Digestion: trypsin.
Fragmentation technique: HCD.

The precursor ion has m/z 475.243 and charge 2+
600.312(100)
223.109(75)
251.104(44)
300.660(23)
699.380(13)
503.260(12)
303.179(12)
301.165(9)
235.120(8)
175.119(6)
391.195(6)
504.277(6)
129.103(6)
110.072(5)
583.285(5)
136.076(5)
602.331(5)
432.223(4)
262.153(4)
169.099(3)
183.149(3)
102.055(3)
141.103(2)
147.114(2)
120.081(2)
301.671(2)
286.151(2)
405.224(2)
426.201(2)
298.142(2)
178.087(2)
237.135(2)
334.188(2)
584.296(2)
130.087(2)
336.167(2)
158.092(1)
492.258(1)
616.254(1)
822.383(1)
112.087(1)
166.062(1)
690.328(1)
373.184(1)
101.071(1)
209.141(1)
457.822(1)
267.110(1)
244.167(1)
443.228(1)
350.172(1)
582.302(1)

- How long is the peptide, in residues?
  Residue count: 8.

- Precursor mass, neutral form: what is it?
  948.471 Da; that is (m/z − 1.00728) times 2.

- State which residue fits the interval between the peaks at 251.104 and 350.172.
  The match is valine (V): gap 99.068, residue mass 99.068.

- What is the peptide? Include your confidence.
  1) SYVPAEQR	99%

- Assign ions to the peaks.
  y1: 175.119
y2: 303.179
y3: 432.223
y4: 503.260
y5: 600.312
y5 2+: 300.660
y6: 699.380
b2: 251.104
b3: 350.172
y1-NH3: 158.092
y2-NH3: 286.151
y5-H2O: 582.302
y5-NH3: 583.285
a2: 223.109
internal PA-CO: 141.103
internal PA: 169.099
internal PAE: 298.142
internal PAEQ: 426.201
immonium Q: 101.071
immonium E: 102.055
immonium R-NH3: 112.087
immonium Y: 136.076

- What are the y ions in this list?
  y1, y2, y3, y4, y5 and y6.

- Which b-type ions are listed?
  b2 and b3.